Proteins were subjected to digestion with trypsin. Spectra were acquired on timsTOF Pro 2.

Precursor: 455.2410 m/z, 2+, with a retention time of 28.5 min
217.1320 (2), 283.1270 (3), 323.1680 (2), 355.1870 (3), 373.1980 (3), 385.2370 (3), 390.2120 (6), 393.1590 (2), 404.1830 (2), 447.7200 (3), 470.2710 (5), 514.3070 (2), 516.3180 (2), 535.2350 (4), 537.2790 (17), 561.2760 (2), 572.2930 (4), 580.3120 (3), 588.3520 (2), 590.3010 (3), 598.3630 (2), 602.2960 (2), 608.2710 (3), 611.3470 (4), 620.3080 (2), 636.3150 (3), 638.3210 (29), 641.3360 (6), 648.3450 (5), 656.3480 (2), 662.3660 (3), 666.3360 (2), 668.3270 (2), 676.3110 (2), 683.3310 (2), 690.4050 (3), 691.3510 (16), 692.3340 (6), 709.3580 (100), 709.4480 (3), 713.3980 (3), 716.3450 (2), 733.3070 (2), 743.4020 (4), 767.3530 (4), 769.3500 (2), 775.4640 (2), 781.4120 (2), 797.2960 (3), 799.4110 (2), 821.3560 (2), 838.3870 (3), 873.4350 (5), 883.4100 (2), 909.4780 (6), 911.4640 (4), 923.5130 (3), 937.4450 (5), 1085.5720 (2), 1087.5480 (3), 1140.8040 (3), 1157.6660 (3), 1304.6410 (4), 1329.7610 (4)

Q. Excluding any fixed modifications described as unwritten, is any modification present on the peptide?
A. No.

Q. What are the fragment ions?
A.
* 355.1870 = y(6)++
* 390.2120 = y(3)
* 537.2790 = y(4)
* 620.3080 = y(5)-H2O
* 638.3210 = y(5)
* 648.3450 = b(6)
* 691.3510 = y(6)-H2O
* 692.3340 = y(6)-NH3
* 709.3580 = y(6)
* 909.4780 = precursor

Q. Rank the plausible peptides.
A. SIATFQSR
Certainty: high

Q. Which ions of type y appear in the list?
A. y3, y4, y5 and y6.

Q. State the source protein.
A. Polyunsaturated fatty acid lipoxygenase ALOX15B (ALOX15B, O15296), residues 636 to 643.

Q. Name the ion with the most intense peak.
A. The peak at m/z 709.3580 comes from y(6), that is, the last 6 residues (ATFQSR), charge 1+.